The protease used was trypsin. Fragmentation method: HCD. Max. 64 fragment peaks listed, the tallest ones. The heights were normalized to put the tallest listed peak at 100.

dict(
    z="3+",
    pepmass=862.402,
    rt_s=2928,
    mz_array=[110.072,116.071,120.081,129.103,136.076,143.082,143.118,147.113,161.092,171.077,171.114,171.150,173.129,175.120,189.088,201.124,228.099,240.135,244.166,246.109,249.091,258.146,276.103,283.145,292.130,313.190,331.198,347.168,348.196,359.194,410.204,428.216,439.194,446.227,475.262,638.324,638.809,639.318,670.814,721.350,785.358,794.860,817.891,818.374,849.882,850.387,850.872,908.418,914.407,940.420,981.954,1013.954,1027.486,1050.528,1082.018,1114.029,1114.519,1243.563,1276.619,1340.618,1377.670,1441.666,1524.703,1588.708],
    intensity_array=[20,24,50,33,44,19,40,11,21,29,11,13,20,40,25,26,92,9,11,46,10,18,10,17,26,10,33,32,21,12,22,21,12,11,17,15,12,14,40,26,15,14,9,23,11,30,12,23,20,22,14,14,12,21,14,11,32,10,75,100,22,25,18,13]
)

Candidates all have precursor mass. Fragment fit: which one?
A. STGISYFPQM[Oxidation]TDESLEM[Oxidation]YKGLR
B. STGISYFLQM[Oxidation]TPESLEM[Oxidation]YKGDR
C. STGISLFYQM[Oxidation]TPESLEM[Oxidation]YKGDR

Result: C, STGISLFYQM[Oxidation]TPESLEM[Oxidation]YKGDR. b and y ions matched in the spectrum: 5 for A, 18 for B and 20 for C.

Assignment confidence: high
Explained peaks:
ion	m/z
y(1)+	175.120
y(3)+	347.168
y(4)+	475.262
y(5)+	638.324
y(6)+	785.358
y(7)+	914.407
y(8)+	1027.486
y(9)+	1114.519
y(10)+	1243.563
y(11)+	1340.618
y(11)++	670.814
y(12)+	1441.666
y(13)+	1588.708
y(13)++	794.860
y(15)++	940.420
y(16)++	1013.954
b(2)+	189.088
b(3)+	246.109
b(4)+	359.194
b(5)+	446.227
y(9)-CH4SO+	1050.528
y(11)-CH4SO+	1276.619
y(12)-CH4SO+	1377.670
y(13)-CH4SO+	1524.703
y(14)-H2O++	849.882
y(15)-CH4SO++	908.418
y(16)-CH4SO++	981.954
b(2)-H2O+	171.077
b(3)-H2O+	228.099
b(5)-H2O+	428.216
a(2)+	161.092
a(4)+	331.198
GI-CO internal	143.118
GI internal	171.114
IS-CO internal	173.129
IS internal	201.124
GIS-H2O internal	240.135
M[Oxidation]T internal	249.091
GIS internal	258.146
QM[Oxidation] internal	276.103
YQ internal	292.130
Imm-F	120.081
Imm-Y	136.076